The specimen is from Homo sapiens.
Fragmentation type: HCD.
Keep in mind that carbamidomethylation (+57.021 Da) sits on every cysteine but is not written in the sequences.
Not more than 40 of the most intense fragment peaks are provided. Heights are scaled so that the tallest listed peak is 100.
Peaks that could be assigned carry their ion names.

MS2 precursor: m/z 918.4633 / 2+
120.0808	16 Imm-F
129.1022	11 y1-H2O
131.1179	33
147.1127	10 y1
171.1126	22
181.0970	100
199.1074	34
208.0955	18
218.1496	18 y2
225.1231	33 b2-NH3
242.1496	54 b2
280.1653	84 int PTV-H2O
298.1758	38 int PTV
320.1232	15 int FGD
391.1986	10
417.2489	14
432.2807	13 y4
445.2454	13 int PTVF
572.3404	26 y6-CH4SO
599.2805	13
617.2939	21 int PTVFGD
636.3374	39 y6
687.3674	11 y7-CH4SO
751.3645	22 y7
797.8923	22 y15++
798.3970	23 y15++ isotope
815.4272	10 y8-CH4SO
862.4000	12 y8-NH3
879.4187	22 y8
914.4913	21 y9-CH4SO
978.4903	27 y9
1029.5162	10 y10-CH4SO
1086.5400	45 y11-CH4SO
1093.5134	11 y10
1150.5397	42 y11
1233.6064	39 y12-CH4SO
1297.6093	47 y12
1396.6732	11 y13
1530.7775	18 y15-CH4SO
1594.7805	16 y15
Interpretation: IQPTVFGDVQDGM[Oxidation]TIAK
Reliability: firm, 99%
PTMs: oxidation on M13
Formula: C80H130N20O27S
Calculated mass: 1834.9135 Da
Backbone bonds with an ion: 12 of 16
From protein: Aldehyde dehydrogenase, mitochondrial (ALDH2, P05091)
Location: 398-414
Taxon: Homo sapiens
Precursor neutral mass: 1834.912 Da